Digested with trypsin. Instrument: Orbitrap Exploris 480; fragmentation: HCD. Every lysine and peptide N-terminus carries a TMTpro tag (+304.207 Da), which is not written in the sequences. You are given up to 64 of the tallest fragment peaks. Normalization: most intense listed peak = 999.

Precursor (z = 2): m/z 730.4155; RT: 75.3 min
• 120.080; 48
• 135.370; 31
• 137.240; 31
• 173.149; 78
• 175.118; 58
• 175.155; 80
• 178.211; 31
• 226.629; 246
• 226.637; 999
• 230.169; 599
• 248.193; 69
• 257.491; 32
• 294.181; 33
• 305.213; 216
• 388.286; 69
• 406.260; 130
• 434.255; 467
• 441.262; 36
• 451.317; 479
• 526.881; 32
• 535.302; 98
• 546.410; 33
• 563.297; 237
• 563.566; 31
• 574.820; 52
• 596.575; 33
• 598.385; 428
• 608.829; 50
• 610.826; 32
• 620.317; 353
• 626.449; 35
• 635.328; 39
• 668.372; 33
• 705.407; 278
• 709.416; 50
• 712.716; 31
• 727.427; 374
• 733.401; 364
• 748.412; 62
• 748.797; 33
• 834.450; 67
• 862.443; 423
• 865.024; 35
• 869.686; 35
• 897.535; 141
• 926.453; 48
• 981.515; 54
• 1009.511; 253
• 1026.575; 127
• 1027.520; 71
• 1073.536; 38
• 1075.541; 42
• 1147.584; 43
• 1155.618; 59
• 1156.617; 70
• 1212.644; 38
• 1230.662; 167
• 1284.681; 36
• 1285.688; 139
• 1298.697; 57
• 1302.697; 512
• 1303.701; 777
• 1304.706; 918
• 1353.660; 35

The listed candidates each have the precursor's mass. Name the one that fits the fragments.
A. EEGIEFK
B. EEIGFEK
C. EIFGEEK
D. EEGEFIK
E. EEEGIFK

Candidate A.

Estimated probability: 0.99
Peak identities:
| m/z | ion |
|---|---|
| 120.080 | imm. F |
| 305.213 | tag ion |
| 406.260 | a1 |
| 434.255 | b1 |
| 451.317 | y1 |
| 535.302 | a2 |
| 563.297 | b2 |
| 598.385 | y2 |
| 620.317 | b3 |
| 705.407 | a4 |
| 709.416 | y3-H2O |
| 727.427 | y3 |
| 733.401 | b4 |
| 834.450 | a5 |
| 862.443 | b5 |
| 897.535 | y5 |
| 981.515 | a6 |
| 1009.511 | b6 |
| 1026.575 | y6 |